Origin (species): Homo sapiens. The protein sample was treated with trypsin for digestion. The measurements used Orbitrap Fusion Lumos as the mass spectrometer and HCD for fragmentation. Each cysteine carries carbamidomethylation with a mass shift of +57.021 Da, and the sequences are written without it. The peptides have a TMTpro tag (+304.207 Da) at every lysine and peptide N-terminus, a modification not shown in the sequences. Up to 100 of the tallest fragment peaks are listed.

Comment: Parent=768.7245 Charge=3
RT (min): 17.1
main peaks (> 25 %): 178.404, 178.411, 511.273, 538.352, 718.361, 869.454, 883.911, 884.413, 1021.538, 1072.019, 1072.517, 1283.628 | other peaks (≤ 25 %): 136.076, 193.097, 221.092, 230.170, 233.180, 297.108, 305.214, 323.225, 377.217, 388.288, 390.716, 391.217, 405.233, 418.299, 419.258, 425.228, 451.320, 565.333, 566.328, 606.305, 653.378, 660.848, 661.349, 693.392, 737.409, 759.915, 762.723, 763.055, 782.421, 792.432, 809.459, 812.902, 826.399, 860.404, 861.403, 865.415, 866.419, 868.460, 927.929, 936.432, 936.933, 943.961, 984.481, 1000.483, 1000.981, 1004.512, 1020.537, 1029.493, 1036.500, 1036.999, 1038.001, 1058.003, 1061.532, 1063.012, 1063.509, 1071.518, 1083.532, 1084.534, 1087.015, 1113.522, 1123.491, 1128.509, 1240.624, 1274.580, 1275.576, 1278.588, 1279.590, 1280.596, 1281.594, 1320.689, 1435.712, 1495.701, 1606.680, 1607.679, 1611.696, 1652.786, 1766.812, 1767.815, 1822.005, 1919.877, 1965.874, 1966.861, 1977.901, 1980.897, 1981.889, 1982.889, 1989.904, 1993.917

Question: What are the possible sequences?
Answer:
#1 NFSRPDGLEDSEDSK | firm, 99%

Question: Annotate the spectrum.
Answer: 305.214 = tag ion, 405.233 = b(4)(2+), 419.258 = b(1), 451.320 = y(1), 511.273 = b(6)(2+), 538.352 = y(2), 566.328 = b(2), 653.378 = y(3), 660.848 = b(9)(2+), 661.349 = b(9)(2+) 13C, 718.361 = b(10)(2+), 762.723 = prec-H2O(3+), 763.055 = prec-NH3(3+), 782.421 = y(4), 792.432 = b(4)-NH3, 809.459 = b(4), 826.399 = b(12)(2+), 861.403 = y(13)-NH3(2+), 869.454 = y(5), 883.911 = b(13)(2+), 884.413 = b(13)(2+) 13C, 984.481 = y(6), 1004.512 = b(6)-NH3, 1021.538 = b(6), 1061.532 = b(7)-NH3, 1113.522 = y(7), 1283.628 = y(9), 1320.689 = b(9), 1435.712 = b(10), 1495.701 = y(11), 1766.812 = b(13), 1767.815 = b(13) 13C

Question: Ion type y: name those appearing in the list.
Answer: y1, y2, y3, y4, y5, y6, y7, y9 and y11.